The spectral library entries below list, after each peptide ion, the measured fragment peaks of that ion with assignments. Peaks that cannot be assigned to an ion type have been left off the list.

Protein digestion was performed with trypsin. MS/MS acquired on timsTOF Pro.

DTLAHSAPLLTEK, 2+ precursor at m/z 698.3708
(312.151 575) b3-H2O
(377.205 522) y3
(498.272 358) y9^2
(678.320 275) b7-H2O
(689.361 240) precursor-H2O^2
(696.332 999) b7
(771.463 422) y7
(858.479 876) y8
(906.465 341) b9
(995.546 325) y9
(996.543 355) y9 M+1
Conf.: secure

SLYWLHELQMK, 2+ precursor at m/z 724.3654
(278.149 141) y2
(364.179 350) b3
(406.211 71) y3
(508.245 98) HELQ internal
(519.289 150) y4
(522.267 157) a4
(542.780 187) y8^2
(550.263 341) b4
(624.304 344) y9^2
(635.353 221) a5
(648.335 231) y5
(663.343 108) b5
(785.388 999) y6
(898.472 563) y7
(929.436 95) b7
(1084.550 392) y8
(1170.595 88) b9
Conf.: secure